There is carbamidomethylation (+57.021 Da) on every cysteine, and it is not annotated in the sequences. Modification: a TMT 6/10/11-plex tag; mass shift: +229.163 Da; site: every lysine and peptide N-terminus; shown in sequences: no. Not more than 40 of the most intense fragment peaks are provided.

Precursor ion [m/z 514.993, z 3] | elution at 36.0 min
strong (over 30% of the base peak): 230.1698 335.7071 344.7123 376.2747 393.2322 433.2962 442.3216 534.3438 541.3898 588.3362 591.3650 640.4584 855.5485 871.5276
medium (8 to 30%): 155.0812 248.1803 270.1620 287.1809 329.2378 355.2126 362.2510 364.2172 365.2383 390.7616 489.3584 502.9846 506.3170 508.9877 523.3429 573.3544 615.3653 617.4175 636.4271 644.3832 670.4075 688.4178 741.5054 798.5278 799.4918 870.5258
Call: VLVVTGGPGTGK, very high
Modified residues: only the fixed ones
Elemental formula: C64[13C]8H125N15[15N]2O19
Share of listed intensity explained: 70%
Cleavages seen: 11 of 11
Protein match: ATP-dependent RecD-like DNA helicase (DQK91_14530, A0A6P1ZDU4)
Organism: Oceanidesulfovibrio marinus
Precursor neutral mass: 1541.957 Da
Residues the ladder does not order: none
Peak annotations: 230.1698 is cleaved tag; 541.3898 is b3; 433.2962 is y2; 335.7071 is y5-H2O++; 376.2747 is y1; 640.4584 is b4; 591.3650 is y4; 855.5485 is b7; 344.7123 is y5++; 534.3438 is y3; 442.3216 is b2; 155.0812 is int(GP); 329.2378 is b1; 573.3544 is y4-H2O; 688.4178 is y5; 287.1809 is y4-H2O++; 798.5278 is b6; 741.5054 is b5; 364.2172 is y6-H2O++; 508.9877 is precursor-H2O+++; 670.4075 is y5-H2O

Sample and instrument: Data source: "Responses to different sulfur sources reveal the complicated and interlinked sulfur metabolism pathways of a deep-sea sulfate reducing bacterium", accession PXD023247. Material from Oceanidesulfovibrio marinus was analysed. Experimental condition: run type: fraction series; strain: CS1; material: cells. The digest was prepared with trypsin. Instrument = Q Exactive Plus; fragmentation = HCD.